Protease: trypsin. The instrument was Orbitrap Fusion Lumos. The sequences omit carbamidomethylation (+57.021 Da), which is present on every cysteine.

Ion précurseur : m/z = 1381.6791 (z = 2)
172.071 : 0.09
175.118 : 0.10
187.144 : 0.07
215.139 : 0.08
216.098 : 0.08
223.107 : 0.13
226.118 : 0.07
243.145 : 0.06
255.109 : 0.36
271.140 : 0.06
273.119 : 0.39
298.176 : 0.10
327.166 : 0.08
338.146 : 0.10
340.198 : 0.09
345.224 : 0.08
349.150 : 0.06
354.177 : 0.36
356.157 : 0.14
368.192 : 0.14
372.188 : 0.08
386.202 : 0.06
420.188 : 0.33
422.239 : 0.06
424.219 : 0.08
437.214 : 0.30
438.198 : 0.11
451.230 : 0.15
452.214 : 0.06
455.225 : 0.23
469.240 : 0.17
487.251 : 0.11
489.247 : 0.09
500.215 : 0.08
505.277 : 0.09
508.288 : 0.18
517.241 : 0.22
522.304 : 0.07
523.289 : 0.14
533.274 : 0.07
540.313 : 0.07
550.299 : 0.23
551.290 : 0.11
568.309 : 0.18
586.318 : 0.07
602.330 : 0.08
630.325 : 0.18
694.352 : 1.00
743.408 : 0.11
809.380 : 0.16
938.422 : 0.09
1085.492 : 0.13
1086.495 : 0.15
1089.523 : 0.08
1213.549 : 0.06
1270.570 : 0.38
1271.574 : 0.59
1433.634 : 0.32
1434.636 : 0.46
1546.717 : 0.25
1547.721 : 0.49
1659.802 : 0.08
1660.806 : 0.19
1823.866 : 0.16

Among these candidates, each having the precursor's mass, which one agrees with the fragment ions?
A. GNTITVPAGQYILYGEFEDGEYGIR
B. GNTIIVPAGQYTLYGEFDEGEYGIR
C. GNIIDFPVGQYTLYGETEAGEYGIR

GNTITVPAGQYILYGEFEDGEYGIR, listed as A. Counting the matched b and y ions gives 17 for A, 12 for B and 5 for C.

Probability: 90%
Fragment annotation:
- y1 +R, 175.118
- y3 +GI, 345.224
- y4 +Y, 508.288
- y6 +GE, 694.352
- y7 +D, 809.380
- y8 +E, 938.422
- y9 +F, 1085.492
- y11 +GE, 1271.574
- y12 +Y, 1434.636
- y13 +L, 1547.721
- y14 +I, 1660.806
- y15 +Y, 1823.866
- b2 +GN, 172.071
- b3 +T, 273.119
- b4 +I, 386.202
- b5 +T, 487.251
- b6 +V, 586.318
- b3-H2O, 255.109
- b4-H2O, 368.192
- b5-H2O, 469.240
- b6-H2O, 568.309
- int TI-CO, 187.144
- int TI, 215.139
- int NT, 216.098
- int PAG, 226.118
- int TVP, 298.176
- int GQY, 349.150
- int PAGQ, 354.177
- int AGQY, 420.188
- int PAGQY, 517.241
- int PAGQYI, 630.325
- y9 isotope, 1086.495